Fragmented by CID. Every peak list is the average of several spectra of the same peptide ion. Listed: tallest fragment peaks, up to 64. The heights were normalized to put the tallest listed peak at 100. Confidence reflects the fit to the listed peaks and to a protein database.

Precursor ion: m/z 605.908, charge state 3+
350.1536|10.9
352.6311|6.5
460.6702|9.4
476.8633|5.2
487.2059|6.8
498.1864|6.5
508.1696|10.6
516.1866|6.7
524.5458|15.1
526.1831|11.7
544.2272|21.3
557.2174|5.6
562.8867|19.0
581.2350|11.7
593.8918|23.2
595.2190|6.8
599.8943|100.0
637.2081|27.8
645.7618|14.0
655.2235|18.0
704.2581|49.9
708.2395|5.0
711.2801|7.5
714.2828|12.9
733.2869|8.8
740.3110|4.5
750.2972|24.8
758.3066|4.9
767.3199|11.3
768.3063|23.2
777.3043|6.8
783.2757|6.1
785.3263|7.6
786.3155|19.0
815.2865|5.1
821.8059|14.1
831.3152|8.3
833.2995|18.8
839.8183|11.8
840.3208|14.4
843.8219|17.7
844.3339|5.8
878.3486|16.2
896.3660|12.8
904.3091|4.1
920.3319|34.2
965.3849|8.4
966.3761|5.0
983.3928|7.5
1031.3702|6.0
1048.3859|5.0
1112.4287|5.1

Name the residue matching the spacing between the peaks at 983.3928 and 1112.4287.
The two peaks differ by 129.0359; this matches glutamate (E), residue mass 129.0426.

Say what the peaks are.
- y3, 350.15
- y4, 487.21
- y5, 544.23
- y6, 704.26
- y6++, 352.63
- y7, 833.30
- y8, 920.33
- y8++, 460.67
- y9, 1048.39
- y10++, 581.24
- y11++, 645.76
- y12++, 714.28
- y14++, 786.32
- y14+++, 524.55
- y15++, 843.82
- y15+++, 562.89
- b5, 526.18
- b6, 655.22
- b7, 768.31
- b8, 896.37
- b9, 983.39
- b10, 1112.43
- y7-H2O, 815.29
- y9-NH3, 1031.37
- y9-NH3++, 516.19
- y14-H2O++, 777.30
- b5-H2O, 508.17
- b6-H2O, 637.21
- b7-H2O, 750.30
- b8-H2O, 878.35
- b9-H2O, 965.38
- b9-NH3, 966.38
- b15-H2O++, 821.81
- a5, 498.19
- a7, 740.31
- p-H2O+++, 599.89
- y15++ isotope, 844.33

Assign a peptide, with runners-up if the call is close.
#1 EDGSHELQSEC[Carbamidomethyl]GHHGH | very strong, 99%